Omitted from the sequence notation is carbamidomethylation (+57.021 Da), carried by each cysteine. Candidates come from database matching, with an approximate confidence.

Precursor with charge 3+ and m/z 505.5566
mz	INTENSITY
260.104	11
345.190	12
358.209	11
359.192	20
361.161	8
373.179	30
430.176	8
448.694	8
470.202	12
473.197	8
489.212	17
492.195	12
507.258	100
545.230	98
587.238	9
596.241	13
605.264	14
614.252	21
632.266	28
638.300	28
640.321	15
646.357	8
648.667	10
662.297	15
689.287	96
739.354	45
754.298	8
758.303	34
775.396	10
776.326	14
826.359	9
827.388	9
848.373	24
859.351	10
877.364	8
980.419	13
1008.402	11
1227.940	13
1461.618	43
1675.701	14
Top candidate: RSEN(+0.98)GSGSTMMQTK
Probability correct: 95%
Alternative assignments: none close
PTMs: deamidation on N4
Theoretical neutral mass: 1513.6501 Da
Precursor error: -1.4 ppm
Bonds covered: 7 of 13
Protein's organism: Homo sapiens
Assigned peaks: 507.258: y4; 638.300: y5; 739.354: y6; 373.179: b3; 545.230: b5; 632.266: b6; 689.287: b7; 776.326: b8; 877.364: b9; 1008.402: b10; 358.209: y3-H2O; 359.192: y3-NH3; 470.202: b4-H2O; 614.252: b6-H2O; 758.303: b8-H2O; 859.351: b9-H2O; 430.176: b9-H2O 2+; 345.190: a3; 260.104: int MQ; 492.195: int TMMQ

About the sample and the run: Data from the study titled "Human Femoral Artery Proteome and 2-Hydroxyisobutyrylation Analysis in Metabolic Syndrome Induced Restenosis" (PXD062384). The sample originates from Homo sapiens. Protein digestion was performed with trypsin. The instrument used was timsTOF Pro. Peaks come from MaxQuant's processed lists, in which most multiply charged fragments are given as 1+.